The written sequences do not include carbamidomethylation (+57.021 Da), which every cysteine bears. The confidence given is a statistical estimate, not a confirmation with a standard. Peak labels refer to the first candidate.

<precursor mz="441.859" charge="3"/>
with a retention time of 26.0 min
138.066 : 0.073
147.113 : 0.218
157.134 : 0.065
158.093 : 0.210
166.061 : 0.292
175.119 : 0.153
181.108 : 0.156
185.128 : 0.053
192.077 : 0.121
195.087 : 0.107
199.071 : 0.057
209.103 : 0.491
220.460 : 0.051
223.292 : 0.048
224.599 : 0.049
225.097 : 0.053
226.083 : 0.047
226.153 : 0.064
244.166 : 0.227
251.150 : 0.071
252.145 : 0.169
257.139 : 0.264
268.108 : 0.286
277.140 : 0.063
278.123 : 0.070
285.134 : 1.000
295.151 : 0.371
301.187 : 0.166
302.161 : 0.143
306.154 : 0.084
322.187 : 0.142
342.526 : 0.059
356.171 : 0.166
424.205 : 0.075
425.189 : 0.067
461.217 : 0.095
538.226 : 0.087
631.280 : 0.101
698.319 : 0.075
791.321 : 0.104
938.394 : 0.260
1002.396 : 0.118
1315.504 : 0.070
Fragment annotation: {"y1 +K": 147.113, "y2 +P": 244.166, "y3 +G": 301.187, "y4 +C": 461.217, "b2 +IA": 185.128, "b3 +H": 322.187, "y2-H2O": 226.153, "y7-CH4SO": 791.321, "a2": 157.134}
Candidate: IAHFCSM[+15.9949]CGPK (high)
Formula: C55H86N16O16S3
Calculated mass: 1322.5570 Da
Backbone bonds with an ion: 6 of 10
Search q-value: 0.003
Protein match: Phosphomethylpyrimidine synthase (thiC, Q1LS28)
Location: 575-585
Order not fixed by the main ion series: I1-A2, F4-M7

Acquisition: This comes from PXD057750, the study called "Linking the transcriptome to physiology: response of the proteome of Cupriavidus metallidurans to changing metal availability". Source organism: Cupriavidus metallidurans CH34. Sample conditions: medium: Tris-buffered mineral salt medium with sodium gluconate. Protease: trypsin. Data were collected with HCD fragmentation on Orbitrap Exploris 480.